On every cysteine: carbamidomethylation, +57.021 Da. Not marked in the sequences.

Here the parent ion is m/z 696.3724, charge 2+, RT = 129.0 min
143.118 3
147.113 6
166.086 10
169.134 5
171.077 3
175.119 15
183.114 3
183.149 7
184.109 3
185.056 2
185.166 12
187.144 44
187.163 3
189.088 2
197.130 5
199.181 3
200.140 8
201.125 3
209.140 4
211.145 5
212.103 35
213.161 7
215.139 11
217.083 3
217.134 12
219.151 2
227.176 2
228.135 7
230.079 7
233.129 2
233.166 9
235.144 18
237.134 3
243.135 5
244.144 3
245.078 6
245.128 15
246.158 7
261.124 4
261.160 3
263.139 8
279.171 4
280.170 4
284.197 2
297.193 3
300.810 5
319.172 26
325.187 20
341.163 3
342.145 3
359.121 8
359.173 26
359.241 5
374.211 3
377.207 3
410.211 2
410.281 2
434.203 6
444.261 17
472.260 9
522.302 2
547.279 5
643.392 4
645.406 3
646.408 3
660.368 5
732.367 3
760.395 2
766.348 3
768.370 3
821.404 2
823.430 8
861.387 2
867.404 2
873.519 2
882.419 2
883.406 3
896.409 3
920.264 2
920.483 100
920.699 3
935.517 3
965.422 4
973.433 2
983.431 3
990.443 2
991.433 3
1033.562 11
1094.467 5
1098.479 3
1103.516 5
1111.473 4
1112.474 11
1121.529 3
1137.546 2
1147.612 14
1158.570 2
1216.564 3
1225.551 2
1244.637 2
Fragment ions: 175.12 = y1; 217.13 = a2; 244.14 = y2-H2O; 245.13 = b2; 319.17 = y3; 325.19 = internal PNL; 341.16 = b3-H2O; 342.15 = b3-NH3; 359.17 = b3; 434.20 = y4; 444.26 = a4; 472.26 = b4; 547.28 = y5; 660.37 = y6; 732.37 = b6; 823.43 = y7; 920.48 = y8; 1033.56 = y9; 1147.61 = y10
Plausible peptides:
* FPNLPYLIDGSR [0.99]
Modified residues: none; Molecular formula: C65H98N16O18; Calculated mass: 1390.7245 Da; Precursor mass error: +4.1 ppm; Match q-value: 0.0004; Measured neutral mass: 1390.730 Da; Cleavage: one end was not made by the enzyme; Order not shown by the fragments: F1-P2, G10-S11

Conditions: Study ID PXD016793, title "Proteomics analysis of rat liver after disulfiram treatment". Sample species: Rattus norvegicus. The digestion used trypsin. Data were collected with HCD fragmentation on Q Exactive.